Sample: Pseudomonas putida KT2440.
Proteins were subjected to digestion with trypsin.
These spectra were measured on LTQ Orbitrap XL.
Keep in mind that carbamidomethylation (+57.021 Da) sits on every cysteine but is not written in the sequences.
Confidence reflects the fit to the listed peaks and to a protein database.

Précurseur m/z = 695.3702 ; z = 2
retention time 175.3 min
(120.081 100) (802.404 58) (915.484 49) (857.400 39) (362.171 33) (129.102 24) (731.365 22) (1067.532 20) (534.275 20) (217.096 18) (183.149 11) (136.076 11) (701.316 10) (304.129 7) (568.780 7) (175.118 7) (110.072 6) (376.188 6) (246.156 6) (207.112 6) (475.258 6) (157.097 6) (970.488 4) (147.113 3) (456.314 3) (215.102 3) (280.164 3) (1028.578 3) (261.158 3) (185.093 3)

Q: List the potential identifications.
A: {"VDFLLAQEVEAR": 0.99}

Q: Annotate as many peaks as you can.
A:
  120.081 F immonium
  175.118 y1
  215.102 b2
  246.156 y2
  261.158 int(FL)
  362.171 b3
  376.188 int(DFL)
  475.258 b4
  731.365 y6
  802.404 y7
  915.484 y8
  1028.578 y9

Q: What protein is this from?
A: Outer membrane efflux protein (PP_1798, Q88LX9), residues 202 to 213.

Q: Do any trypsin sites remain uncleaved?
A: There are none.

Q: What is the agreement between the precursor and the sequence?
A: Theory gives m/z 695.3723; the error is then -3.0 ppm.

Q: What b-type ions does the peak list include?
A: b2, b3 and b4.